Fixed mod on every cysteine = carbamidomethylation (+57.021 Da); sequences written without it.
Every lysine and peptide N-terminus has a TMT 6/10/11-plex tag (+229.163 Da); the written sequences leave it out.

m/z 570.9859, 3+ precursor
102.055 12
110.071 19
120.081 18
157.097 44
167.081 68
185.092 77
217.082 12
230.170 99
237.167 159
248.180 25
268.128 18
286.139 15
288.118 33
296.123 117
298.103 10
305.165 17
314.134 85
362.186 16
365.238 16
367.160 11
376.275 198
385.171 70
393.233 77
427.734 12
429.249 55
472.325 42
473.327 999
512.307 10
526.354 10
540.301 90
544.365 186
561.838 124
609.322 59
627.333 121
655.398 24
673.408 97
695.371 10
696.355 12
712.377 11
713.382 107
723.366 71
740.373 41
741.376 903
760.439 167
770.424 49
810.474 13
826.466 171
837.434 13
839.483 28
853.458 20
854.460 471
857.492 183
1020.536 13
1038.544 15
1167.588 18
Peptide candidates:
- YFSNLPSEAPK | confident
Modifications: only the fixed ones | Theoretical neutral mass: 1709.9394 Da | Explained intensity: 91% | Cleavages seen: 10 of 10 | From protein: mitochondrial processing peptidase (CTHT_0055060, G0SBW8)
Peak labels: immonium E 102.055, immonium F 120.081, int. PS-CO 157.097, int. PS-H2O 167.081, int. PS 185.092, int. SE 217.082, intact tag 230.170, y2 2+ 237.167, int. SEA 288.118, int. PSE-H2O 296.123, int. PSE 314.134, a1 365.238, y1 376.275, int. PSEA 385.171, b1 393.233, y6 2+ 429.249, y2 473.327, a2 512.307, y3-H2O 526.354, b2 540.301, y3 544.365, b3-H2O 609.322, b3 627.333, y4-H2O 655.398, y4 673.408, a4 713.382, b4-H2O 723.366, b4 741.376, y5 760.439, a5 826.466, b5-NH3 837.434, y6-H2O 839.483, b5 854.460, y6 857.492, b7-H2O 1020.536, b7 1038.544, b8 1167.588

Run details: Sample source (organism): Thermochaetoides thermophila. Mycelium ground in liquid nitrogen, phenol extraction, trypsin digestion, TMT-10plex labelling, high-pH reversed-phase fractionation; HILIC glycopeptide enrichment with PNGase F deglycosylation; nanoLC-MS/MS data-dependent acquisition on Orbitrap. Conditions of this sample: strain: CGMCC 3.17990; material: mycelium; medium: CCM medium; time: 3 days growth; temperature: 30, 50 and 55 °C mixed in one TMT set; fraction: 9. Peptides were produced with trypsin as the protease. Instrument: Q Exactive Plus, HCD.